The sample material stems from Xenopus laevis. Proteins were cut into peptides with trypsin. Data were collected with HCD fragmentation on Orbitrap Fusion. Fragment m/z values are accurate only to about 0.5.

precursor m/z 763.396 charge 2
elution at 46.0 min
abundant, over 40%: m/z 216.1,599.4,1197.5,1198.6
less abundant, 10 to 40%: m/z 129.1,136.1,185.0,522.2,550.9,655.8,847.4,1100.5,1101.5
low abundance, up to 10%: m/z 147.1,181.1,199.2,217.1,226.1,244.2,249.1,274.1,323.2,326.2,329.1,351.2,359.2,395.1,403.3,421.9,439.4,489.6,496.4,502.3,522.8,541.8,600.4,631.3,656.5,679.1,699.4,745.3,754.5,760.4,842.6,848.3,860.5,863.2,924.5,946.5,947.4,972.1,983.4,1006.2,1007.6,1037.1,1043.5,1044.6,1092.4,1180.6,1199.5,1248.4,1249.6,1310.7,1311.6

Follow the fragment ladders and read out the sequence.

In neutral form, the 2+ precursor at m/z 763.396 has a mass of 1524.777 Da.

y ions: C-terminus first, starting mass water plus a proton (19.018):
y2 274.1: +255.1 = a gap consistent with R + V
y3 403.3: +129.2 = E
y4 502.3: +99.0 = V
y5 631.3: +129.0 = E
y6 760.4: +129.1 = E
y7 847.4: +87.0 = S
y8 946.5: +99.1 = V
y9 1043.5: +97.0 = P
y10 1100.5: +57.0 = G
y11 1197.5: +97.0 = P
y12 1310.7: +113.2 = L/I
What is left from the last y ion to MH+: 215.1 = a gap consistent with K/Q + S, or N + T

b ladder as read from the N-terminus, with a proton (1.007) as the base:
b2 216.1: +215.1 = a gap consistent with K/Q + S, or N + T
b3 329.1: +113.0 = L/I

Result: [215.1 Da]LPGPVSEEVE[255.1 Da], incomplete where a mass is shown. Leu and Ile weigh the same, so both are written L.

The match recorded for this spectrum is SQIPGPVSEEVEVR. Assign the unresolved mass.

- SQ: calculated 215.091, observed 215.1
- VR: calculated 255.170, observed 255.1
The whole peptide comes to 1524.778 Da, against 1524.777 measured.

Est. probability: 99%
Marked peaks:
  199.2 b2-NH3
  216.1 b2
  274.1 y2
  329.1 b3
  403.3 y3
  502.3 y4
  522.2 y9 2+
  550.9 y10 2+
  599.4 y11 2+
  631.3 y5
  655.8 y12 2+
  754.5 precursor-H2O 2+
  760.4 y6
  847.4 y7
  848.3 y7 13C
  946.5 y8
  947.4 y8 13C
  1007.6 b10-NH3
  1043.5 y9
  1044.6 y9 13C
  1100.5 y10
  1101.5 y10 13C
  1180.6 y11-NH3
  1197.5 y11
  1198.6 y11 13C
  1310.7 y12